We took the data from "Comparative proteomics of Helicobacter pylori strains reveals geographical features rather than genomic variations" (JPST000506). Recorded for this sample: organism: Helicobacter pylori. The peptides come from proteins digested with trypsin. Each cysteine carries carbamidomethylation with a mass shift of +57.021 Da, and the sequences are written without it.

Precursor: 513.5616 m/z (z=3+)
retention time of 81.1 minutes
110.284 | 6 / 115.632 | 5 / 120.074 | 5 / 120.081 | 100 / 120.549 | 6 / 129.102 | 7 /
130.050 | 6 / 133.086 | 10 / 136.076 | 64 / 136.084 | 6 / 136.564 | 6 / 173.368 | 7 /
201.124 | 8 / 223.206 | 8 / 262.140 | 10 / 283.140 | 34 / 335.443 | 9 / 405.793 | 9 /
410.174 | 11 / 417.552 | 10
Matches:
* FFDLGEYFEEDK (low)
Neutral mass: 1537.663 Da
Ions assigned:
- 120.081: imm(F)
- 129.102: y1-H2O
- 136.076: imm(Y)
- 262.140: y2
- 410.174: b3